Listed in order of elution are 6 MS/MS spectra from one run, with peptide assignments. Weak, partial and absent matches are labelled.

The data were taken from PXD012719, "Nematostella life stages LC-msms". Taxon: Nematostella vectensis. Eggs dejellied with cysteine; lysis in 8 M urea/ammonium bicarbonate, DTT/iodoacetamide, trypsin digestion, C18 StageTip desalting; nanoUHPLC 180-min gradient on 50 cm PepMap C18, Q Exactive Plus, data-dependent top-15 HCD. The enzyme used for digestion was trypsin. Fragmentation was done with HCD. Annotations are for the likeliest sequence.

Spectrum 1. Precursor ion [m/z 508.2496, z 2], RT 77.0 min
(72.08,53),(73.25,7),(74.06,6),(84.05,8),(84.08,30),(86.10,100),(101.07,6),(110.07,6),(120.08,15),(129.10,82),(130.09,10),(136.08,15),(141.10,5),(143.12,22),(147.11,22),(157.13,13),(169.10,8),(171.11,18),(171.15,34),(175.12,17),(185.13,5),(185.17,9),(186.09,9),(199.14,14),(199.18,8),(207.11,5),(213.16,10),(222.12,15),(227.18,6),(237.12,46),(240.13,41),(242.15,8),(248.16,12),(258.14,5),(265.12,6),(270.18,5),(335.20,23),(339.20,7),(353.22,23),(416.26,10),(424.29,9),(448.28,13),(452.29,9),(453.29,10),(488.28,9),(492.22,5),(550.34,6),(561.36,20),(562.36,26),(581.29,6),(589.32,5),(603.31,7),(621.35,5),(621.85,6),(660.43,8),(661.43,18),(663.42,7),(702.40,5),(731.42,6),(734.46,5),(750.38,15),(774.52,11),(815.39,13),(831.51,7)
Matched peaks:
- y1, 175.12
- y4, 488.28
- y5, 603.31
- y6, 750.38
- b2, 265.12
- a1, 74.06
- a2, 237.12
- imm(E-H2O), 84.05
- imm(L/I), 86.10
- imm(F), 120.08
- imm(Y), 136.08
Call: TYFDLAER via the M+1 peak
Probability correct: 0.60
Measured neutral mass: 1014.485 Da (M+1 peak)

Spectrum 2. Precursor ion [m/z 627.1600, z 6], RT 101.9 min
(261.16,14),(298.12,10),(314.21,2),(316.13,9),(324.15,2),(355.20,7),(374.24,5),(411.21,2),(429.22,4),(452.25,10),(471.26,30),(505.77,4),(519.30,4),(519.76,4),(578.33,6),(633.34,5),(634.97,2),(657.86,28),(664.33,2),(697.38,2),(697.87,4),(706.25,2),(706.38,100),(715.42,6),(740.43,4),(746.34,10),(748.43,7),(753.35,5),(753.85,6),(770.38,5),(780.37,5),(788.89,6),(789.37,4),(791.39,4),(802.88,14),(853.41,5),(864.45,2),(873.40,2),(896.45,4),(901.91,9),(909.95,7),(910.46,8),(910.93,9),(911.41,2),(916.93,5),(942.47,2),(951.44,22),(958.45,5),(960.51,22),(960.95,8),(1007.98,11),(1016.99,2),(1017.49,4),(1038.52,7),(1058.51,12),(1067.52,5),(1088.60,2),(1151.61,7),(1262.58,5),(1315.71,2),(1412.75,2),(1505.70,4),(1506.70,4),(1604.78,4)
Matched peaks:
- y2, 261.16
- y3, 374.24
- y5, 578.33
- y7, 748.43
- y9, 960.51
- y10, 1088.60
- y12++, 657.86
- y13++, 706.38
- y13+++, 471.26
- y27+++, 1038.52
- b3, 314.21
- b15++, 853.41
- b16++, 909.95
- b19++, 1067.52
- y13-H2O++, 697.38
- y13-NH3++, 697.87
- b19-H2O++, 1058.51
- internal PMS-H2O, 298.12
- internal PMS, 316.13
- internal PPE, 324.15
- internal PEK, 355.20
- internal IPMS, 429.22
- internal PPEK, 452.25
- internal PPEKPD, 664.33
- b16++ isotope, 910.46
Call: TIVGSVSEFC(cam)LHHTHIPMSIVPPEKPDGLGFINK via the M+1 peak
Probability correct: 0.90
Matched intensity: 60% | Backbone bonds with an ion: 13 of 33 | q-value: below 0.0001 | Organism: Nematostella vectensis | Measured neutral mass: 3756.916 Da (M+1 peak)

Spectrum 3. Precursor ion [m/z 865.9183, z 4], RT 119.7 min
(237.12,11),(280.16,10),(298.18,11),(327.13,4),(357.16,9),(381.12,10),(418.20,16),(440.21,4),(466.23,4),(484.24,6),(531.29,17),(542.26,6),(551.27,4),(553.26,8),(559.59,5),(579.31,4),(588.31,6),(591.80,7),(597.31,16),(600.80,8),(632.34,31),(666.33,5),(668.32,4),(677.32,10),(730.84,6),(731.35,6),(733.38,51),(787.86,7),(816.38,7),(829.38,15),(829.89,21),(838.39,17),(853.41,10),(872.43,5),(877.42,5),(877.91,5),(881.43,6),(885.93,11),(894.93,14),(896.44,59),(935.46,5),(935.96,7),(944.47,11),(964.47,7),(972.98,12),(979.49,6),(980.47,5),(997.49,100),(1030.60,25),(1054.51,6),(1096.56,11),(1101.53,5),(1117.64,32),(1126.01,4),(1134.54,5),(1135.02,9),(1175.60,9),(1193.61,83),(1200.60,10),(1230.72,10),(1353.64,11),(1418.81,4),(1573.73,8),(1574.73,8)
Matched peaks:
- y3, 418.20
- y4, 531.29
- y5, 632.34
- y6, 733.38
- y7, 896.44
- y8, 997.49
- y9, 1096.56
- y10, 1193.61
- y10++, 597.31
- y11, 1353.64
- y11++, 677.32
- y13, 1573.73
- b7, 853.41
- b9, 1101.53
- b9++, 551.27
- b10, 1200.60
- b10++, 600.80
- b11++, 666.33
- b12++, 730.84
- b13, 1574.73
- b13++, 787.86
- b14++, 838.39
- b15++, 894.93
- b16++, 944.47
- b17++, 972.98
- b18++, 1054.51
- b19++, 1134.54
- y8-H2O, 979.49
- y8-NH3, 980.47
- y10-H2O, 1175.60
- y10-H2O++, 588.31
- y11-H2O++, 668.32
- b9-H2O++, 542.26
- b10-H2O++, 591.80
- b14-H2O++, 829.38
- b15-H2O++, 885.93
- b16-H2O++, 935.46
- b16-NH3++, 935.96
- b17-NH3++, 964.47
- b19-NH3++, 1126.01
- internal PVT-H2O, 280.16
- internal PVT, 298.18
- internal C(cam)PV, 357.16
- internal GYC(cam), 381.12
- b12++ isotope, 731.35
- b14-H2O++ isotope, 829.89
Call: TKH(cam)ENSVFTVMENTLVGYC(cam)PVTYTTLNER
Probability correct: 0.35
Other candidates: TK(cam)HENSVFTVMENTLVGYC(cam)PVTYTTLNER (prob. 0.25); TKHE(cam)NSVFTVMENTLVGYC(cam)PVTYTTLNER (prob. 0.05)
Measured neutral mass: 3459.644 Da

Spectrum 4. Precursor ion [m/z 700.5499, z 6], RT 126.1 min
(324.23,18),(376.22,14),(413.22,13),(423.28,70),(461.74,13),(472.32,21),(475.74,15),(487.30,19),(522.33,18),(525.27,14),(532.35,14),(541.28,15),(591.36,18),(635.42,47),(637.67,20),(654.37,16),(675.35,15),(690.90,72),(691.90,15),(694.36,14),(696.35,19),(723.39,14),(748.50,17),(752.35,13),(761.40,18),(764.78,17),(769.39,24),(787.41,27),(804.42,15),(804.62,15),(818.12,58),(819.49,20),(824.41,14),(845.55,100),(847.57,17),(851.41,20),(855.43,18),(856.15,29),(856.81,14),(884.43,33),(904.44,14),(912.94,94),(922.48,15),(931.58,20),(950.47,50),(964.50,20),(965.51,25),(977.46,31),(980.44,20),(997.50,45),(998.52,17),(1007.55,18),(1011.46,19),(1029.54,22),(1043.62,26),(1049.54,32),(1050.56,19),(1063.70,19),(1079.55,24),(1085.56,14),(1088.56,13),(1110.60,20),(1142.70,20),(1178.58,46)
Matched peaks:
- y4, 522.33
- y5, 635.42
- y6, 748.50
- y7, 845.55
- y7++, 423.28
- b7, 787.41
- b8, 950.47
- b8++, 475.74
- b9, 1049.54
- b9++, 525.27
- b10, 1178.58
- b7-H2O, 769.39
- a8, 922.48
- internal PIL, 324.23
- internal LYV, 376.22
Call: VVDRPGYYVEPTIVTGLKHDAEIVHTESFVPILYVLK via the M+1 peak
Probability correct: 0.60
Measured neutral mass: 4197.256 Da (M+1 peak)

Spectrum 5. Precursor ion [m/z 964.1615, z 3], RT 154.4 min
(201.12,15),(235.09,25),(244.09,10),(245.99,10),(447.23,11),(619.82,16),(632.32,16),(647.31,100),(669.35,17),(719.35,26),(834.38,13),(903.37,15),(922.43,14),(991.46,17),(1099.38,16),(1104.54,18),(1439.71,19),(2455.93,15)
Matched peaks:
- y5, 632.32
- y6, 719.35
- y7, 834.38
- b13++, 619.82
- b14++, 669.35
- b10-H2O++, 447.23
Call: GSVLASHTSALVDVLFSALVSDSPSLC(cam)R via the M+2 peak
Probability correct: 0.60
Measured neutral mass: 2889.463 Da (M+2 peak)

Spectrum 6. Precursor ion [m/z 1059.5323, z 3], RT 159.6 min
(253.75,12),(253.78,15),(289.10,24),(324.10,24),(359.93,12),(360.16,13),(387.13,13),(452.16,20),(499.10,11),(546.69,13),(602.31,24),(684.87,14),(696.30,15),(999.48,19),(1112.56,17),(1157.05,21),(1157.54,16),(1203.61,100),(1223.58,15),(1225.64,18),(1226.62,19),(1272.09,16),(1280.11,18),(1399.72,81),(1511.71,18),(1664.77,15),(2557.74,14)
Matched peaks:
- y11, 1203.61
- y11++, 602.31
- y13, 1399.72
- b9, 999.48
- b10, 1112.56
- b11, 1225.64
- internal C(cam)Q, 289.10
- internal YC(cam), 324.10
- internal PFD, 360.16
- internal YC(cam)Q, 452.16
Call: QNIAQELSDLIVYC(cam)QPVPFDIENLGNGK via the M+2 peak
Probability correct: 0.60
Measured neutral mass: 3175.575 Da (M+2 peak)